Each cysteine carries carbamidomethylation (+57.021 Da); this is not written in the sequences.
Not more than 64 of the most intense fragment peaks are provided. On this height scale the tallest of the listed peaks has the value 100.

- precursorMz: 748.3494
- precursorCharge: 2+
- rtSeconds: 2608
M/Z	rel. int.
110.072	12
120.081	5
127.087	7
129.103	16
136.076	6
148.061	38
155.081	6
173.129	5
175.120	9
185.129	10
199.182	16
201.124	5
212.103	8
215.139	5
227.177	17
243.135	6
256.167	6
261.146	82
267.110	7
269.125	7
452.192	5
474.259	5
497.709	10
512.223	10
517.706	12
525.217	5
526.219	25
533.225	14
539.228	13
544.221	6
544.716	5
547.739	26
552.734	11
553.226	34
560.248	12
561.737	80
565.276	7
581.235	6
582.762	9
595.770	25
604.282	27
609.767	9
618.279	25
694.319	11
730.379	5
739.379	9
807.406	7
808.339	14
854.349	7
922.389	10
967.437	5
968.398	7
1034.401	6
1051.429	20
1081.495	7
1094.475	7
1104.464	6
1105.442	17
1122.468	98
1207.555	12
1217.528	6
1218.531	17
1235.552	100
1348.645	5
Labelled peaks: {"1235.552": "b11", "1122.468": "b10", "261.146": "y2", "561.737": "b10++", "148.061": "y1", "553.226": "b10-NH3++", "526.219": "b9++", "618.279": "b11++", "1051.429": "b9", "227.177": "int(LL)", "1105.442": "b10-NH3", "1218.531": "b11-NH3", "199.182": "int(LL-CO)", "808.339": "b7", "1207.555": "a11", "110.072": "immonium H", "517.706": "b9-NH3++", "552.734": "b10-H2O++", "185.129": "int(AL)", "922.389": "b8", "609.767": "b11-NH3++", "212.103": "int(PN)", "807.406": "y7-H2O", "127.087": "a2", "267.110": "int(EH)", "1094.475": "a10", "269.125": "b3", "1034.401": "b9-NH3", "243.135": "y2-H2O", "155.081": "b2", "1104.464": "b10-H2O", "452.192": "int(HNEA)", "1348.645": "b12", "525.217": "b5-NH3"}
Leading candidate: GPNCIEHNEALLE
Confidence: 99%
Other contenders: none in contention
Modifications: only the fixed ones | Formula: C62H98N18O23S | Calculated mass: 1494.6773 Da | Error: +4.6 ppm | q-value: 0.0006 | From protein: Receptor-interacting serine/threonine-protein kinase 1 (RIPK1, Q13546) | Position in protein: 50-62 | Taxon: Homo sapiens | Measured neutral mass: 1494.684 Da

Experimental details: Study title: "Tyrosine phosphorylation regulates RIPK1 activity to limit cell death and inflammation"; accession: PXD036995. Organism(s): Homo sapiens. Conditions of this sample: strain: HEK293T; material: cells; genotype: overexpression of Flag-tagged human RIPK1; treatment: anti-Flag pull-down of Flag-RIPK1; extract: anti-Flag immunoprecipitate, in-gel tryptic digest. For digestion, trypsin was used. Spectra were acquired by HCD fragmentation; the instrument was Orbitrap Fusion.